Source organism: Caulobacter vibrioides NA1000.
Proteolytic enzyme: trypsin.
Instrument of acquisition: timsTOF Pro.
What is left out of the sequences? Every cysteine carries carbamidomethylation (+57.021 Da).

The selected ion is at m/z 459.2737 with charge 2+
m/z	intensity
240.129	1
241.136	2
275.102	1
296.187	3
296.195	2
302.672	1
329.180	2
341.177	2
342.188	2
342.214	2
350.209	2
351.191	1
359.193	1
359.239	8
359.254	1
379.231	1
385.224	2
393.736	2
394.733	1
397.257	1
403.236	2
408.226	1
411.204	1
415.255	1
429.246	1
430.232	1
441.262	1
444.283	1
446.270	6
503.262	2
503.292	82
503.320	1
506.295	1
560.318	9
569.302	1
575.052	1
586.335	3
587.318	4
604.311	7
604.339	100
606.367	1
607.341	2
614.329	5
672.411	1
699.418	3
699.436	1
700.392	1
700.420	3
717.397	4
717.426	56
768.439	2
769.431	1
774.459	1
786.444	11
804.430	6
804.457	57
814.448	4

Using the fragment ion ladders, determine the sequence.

The neutral mass calculated from the precursor m/z 459.2737 and charge 2+ is 916.533 Da.

Reading from the C-terminal end, the y series starts at water plus a proton (19.018):
y ion 359.239: +340.221 = an open gap
y ion 446.270: +87.031 = S
y ion 503.292: +57.022 = G
y ion 604.339: +101.047 = T
y ion 717.426: +113.087 = L/I
y ion 804.457: +87.031 = S
Remaining mass between the last y ion and MH+: 113.08 = L/I

Putting the steps together: LSLTGS<340.221>. This is not a full sequence. L = Leu or Ile.

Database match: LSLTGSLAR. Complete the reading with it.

LAR weighs 340.222, for the gap of 340.221.
Whole peptide: calculated 916.534 Da, measured 916.533.

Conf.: very strong
Peak identities: 359.24 [y3] | 446.27 [y4] | 503.29 [y5] | 604.34 [y6] | 302.67 [y6++] | 717.43 [y7] | 804.46 [y8] | 415.26 [b4] | 342.21 [y3-NH3] | 429.25 [y4-NH3] | 586.34 [y6-H2O] | 587.32 [y6-NH3] | 699.42 [y7-H2O] | 700.39 [y7-NH3] | 350.21 [y7-H2O++] | 786.44 [y8-H2O] | 296.20 [b3-H2O] | 329.18 [int GSLA] | 359.19 [int SLTG]